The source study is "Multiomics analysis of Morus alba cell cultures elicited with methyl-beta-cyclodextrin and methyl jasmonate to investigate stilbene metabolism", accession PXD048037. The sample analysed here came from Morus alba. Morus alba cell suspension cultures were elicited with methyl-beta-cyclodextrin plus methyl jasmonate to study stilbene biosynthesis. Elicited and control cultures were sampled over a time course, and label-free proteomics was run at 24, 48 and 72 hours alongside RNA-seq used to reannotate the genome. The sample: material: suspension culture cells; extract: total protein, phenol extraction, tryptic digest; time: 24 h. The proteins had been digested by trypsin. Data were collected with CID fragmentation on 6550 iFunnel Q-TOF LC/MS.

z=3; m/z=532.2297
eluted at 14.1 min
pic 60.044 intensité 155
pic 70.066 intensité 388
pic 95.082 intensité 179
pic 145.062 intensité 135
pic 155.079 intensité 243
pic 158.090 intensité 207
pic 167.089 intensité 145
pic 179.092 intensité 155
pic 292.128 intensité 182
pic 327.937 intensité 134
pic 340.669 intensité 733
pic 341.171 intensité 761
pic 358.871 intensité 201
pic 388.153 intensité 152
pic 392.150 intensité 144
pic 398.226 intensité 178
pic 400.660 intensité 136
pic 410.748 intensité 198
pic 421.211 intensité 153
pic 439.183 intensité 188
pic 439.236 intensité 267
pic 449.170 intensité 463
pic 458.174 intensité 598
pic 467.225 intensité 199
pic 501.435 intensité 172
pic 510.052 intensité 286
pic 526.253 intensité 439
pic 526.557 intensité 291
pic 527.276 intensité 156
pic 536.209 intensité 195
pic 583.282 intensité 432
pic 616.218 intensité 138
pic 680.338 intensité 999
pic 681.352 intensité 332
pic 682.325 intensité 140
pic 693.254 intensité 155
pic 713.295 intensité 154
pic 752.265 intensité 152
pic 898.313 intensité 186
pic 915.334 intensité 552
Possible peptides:
  YHGHSMSDPGSTYR (probable, 90%)
Modifications: none | Calculated mass: 1593.6630 Da | Precursor mass error: +2.6 ppm | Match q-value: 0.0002 | Residues whose order the peaks leave open: Y1-M6, T12-R14
Ions assigned:
pic 60.044 intensité 155 = imm(S)
pic 70.066 intensité 388 = imm(P)
pic 95.082 intensité 179 = n/a
pic 145.062 intensité 135 = GS internal
pic 155.079 intensité 243 = n/a
pic 158.090 intensité 207 = y1-NH3
pic 167.089 intensité 145 = n/a
pic 179.092 intensité 155 = n/a
pic 292.128 intensité 182 = n/a
pic 327.937 intensité 134 = n/a
pic 340.669 intensité 733 = y6 2+
pic 341.171 intensité 761 = n/a
pic 358.871 intensité 201 = n/a
pic 388.153 intensité 152 = n/a
pic 392.150 intensité 144 = n/a
pic 398.226 intensité 178 = n/a
pic 400.660 intensité 136 = b7 2+
pic 410.748 intensité 198 = n/a
pic 421.211 intensité 153 = y3-H2O
pic 439.183 intensité 188 = n/a
pic 439.236 intensité 267 = y3
pic 449.170 intensité 463 = b8-H2O 2+
pic 458.174 intensité 598 = b8 2+
pic 467.225 intensité 199 = n/a
pic 501.435 intensité 172 = n/a
pic 510.052 intensité 286 = n/a
pic 526.253 intensité 439 = y4
pic 526.557 intensité 291 = parent-NH3 3+
pic 527.276 intensité 156 = n/a
pic 536.209 intensité 195 = n/a
pic 583.282 intensité 432 = y5
pic 616.218 intensité 138 = n/a
pic 680.338 intensité 999 = y6
pic 681.352 intensité 332 = n/a
pic 682.325 intensité 140 = n/a
pic 693.254 intensité 155 = n/a
pic 713.295 intensité 154 = b6
pic 752.265 intensité 152 = n/a
pic 898.313 intensité 186 = n/a
pic 915.334 intensité 552 = b8